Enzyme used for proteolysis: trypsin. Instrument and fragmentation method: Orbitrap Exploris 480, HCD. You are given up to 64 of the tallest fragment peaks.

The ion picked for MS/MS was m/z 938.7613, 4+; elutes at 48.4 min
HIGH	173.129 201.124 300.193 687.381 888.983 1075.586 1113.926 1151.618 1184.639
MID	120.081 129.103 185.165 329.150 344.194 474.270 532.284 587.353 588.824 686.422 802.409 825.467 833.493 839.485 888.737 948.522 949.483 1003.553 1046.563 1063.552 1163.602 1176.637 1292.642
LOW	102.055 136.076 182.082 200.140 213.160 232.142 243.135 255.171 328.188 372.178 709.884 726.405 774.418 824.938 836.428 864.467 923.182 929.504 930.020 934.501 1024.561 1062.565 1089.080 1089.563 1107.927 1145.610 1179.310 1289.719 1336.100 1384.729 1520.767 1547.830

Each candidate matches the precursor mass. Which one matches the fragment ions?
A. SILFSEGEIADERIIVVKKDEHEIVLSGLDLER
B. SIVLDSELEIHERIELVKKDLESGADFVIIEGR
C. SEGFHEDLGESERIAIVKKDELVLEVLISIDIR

Which one? B, SIVLDSELEIHERIELVKKDLESGADFVIIEGR. The b and y ions that match come to 2 for A, 19 for B and 2 for C.

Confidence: secure
Peak identities:
102.055: imm(E)
120.081: imm(F)
173.129: a2
185.165: int. IV-CO
201.124: b2
213.160: int. IV
232.142: y2
243.135: int. EL
300.193: b3
328.188: int. VLD
372.178: int. ELE
474.270: y4
587.353: y5
686.422: y6
824.938: y15^2
833.493: y7
888.737: y31^4
888.983: y16^2
929.504: y17-H2O^2
934.501: precursor-NH3^4
948.522: y8
1003.553: y26^3
1046.563: y27^3
1075.586: y28^3
1113.926: y29^3
1145.610: y11-H2O
1151.618: y30^3
1163.602: y11
1184.639: y31^3
1292.642: y12
1520.767: y14